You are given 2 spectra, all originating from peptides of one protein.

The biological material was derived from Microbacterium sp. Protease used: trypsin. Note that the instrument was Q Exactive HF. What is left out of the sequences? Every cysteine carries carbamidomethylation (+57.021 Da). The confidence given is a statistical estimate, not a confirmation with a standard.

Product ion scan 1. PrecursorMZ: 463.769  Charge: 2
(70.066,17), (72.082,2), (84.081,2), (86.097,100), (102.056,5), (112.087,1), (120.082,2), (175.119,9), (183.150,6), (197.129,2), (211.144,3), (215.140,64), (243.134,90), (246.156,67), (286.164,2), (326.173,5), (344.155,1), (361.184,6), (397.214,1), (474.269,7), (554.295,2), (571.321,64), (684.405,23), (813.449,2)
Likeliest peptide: LELPLDAR (prob. 0.99)
Matched peaks:
m/z 70.066: P immonium
m/z 86.097: L/I immonium
m/z 102.056: E immonium
m/z 112.087: R-NH3 immonium
m/z 175.119: y1+
m/z 183.150: internal LP-CO
m/z 211.144: internal LP
m/z 215.140: a2+
m/z 243.134: b2+
m/z 246.156: y2+
m/z 286.164: y5++
m/z 326.173: internal PLD
m/z 344.155: y3-NH3+
m/z 361.184: y3+
m/z 474.269: y4+
m/z 554.295: y5-NH3+
m/z 571.321: y5+
m/z 684.405: y6+
m/z 813.449: y7+

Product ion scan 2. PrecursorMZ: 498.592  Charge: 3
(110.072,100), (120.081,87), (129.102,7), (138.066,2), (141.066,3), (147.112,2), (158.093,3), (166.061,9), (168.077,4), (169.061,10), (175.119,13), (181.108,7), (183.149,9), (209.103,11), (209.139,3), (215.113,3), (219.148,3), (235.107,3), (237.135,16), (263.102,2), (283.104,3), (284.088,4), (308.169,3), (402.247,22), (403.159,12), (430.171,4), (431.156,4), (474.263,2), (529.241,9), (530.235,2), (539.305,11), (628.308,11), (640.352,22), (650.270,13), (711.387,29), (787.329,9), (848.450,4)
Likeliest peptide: QGDFVVHATHGIGR (prob. 0.99)
Matched peaks:
m/z 110.072: H immonium
m/z 120.081: F immonium
m/z 158.093: a2+
m/z 168.077: b2-H2O+
m/z 169.061: b2-NH3+
m/z 175.119: y1+
m/z 181.108: internal HA-CO
m/z 209.103: internal HA
m/z 209.139: internal VH-CO
m/z 215.113: y2-NH3+
m/z 235.107: internal DF-CO
m/z 237.135: internal VH
m/z 263.102: internal DF
m/z 283.104: b3-H2O+
m/z 284.088: b3-NH3+
m/z 308.169: internal VHA
m/z 402.247: y4+
m/z 430.171: b4-H2O+
m/z 431.156: b4-NH3+
m/z 474.263: y9++
m/z 529.241: b5-H2O+
m/z 539.305: y5+
m/z 628.308: b6-H2O+
m/z 640.352: y6+
m/z 711.387: y7+
m/z 848.450: y8+

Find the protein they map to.
Transcription-repair-coupling factor (mfd, A0AAD3ZZ97, Microbacterium maritypicum).

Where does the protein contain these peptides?
QGDFVVHATHGIGR (502-515), LELPLDAR (1033-1040).

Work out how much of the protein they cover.
Coverage by residue: 22 of 1191 (2%).